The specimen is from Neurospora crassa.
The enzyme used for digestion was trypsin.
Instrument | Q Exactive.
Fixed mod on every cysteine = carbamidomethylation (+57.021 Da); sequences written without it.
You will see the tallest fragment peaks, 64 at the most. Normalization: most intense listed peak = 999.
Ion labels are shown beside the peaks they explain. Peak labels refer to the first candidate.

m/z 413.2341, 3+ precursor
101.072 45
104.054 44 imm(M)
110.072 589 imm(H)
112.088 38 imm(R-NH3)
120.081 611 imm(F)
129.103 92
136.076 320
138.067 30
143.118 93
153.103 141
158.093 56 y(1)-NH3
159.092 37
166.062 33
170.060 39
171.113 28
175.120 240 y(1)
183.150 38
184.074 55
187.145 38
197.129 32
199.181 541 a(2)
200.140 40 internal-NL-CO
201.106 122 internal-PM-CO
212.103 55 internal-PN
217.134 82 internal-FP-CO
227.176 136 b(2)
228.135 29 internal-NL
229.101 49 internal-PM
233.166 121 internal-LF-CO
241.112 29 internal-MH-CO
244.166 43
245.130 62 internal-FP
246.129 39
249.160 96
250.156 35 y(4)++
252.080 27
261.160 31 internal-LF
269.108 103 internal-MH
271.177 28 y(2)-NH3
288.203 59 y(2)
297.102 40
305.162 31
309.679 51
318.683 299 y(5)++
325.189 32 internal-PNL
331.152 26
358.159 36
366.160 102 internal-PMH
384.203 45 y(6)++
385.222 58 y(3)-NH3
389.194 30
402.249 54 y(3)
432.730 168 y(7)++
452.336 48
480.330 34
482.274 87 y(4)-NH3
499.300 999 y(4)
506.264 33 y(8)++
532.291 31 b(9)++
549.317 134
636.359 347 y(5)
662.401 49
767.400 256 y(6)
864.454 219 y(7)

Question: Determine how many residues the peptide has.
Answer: 10 residues in total.

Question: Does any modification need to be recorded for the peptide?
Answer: No modification to report.

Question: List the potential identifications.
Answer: LLFPMHPNLR 0.99

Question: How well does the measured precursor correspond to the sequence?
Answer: The mass error is +0.3 ppm, as the calculated m/z is 413.2340.

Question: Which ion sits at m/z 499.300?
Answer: mz=499.300; ion=y(4); description=the last 4 residues (PNLR), charge 1+

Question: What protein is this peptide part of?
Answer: Deoxyribose-phosphate aldolase 2 (NCU00597, Q7SI54), residues 132 to 141.